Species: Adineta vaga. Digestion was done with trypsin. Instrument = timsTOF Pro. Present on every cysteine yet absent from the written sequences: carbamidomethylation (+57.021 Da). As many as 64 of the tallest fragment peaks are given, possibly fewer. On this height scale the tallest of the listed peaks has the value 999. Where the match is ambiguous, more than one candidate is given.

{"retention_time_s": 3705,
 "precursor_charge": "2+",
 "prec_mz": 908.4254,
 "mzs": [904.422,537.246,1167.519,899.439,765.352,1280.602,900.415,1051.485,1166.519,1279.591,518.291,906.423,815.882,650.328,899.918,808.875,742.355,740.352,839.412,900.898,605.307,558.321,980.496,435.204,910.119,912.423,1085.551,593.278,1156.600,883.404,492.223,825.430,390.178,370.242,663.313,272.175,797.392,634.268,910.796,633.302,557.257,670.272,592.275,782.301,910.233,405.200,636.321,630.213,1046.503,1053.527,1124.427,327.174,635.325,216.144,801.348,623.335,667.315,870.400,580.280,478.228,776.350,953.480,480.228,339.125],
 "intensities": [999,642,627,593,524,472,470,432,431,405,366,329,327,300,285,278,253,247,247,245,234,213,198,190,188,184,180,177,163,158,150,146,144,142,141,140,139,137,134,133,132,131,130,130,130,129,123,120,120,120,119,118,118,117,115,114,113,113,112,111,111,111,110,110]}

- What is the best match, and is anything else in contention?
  {"GQFGFIDFPCEENKK": "99%"}

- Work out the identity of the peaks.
  y7 = 904.422, b5 = 537.246, b7 = 765.352, y10 isotope = 1280.602, precursor-NH3 2+ isotope = 900.415, y8 = 1051.485, y9 = 1166.519, y10 = 1279.591, y4 = 518.291, y13 2+ = 815.882, b6 = 650.328, precursor-NH3 2+ = 899.918, y12 2+ = 742.355, b8 = 912.423, b4 = 390.178, b6-NH3 = 633.302

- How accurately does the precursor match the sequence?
  Compared with the calculated m/z (908.4222), the error amounts to +3.6 ppm.

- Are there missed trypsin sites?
  No cut occurred after K14, so the count is 1.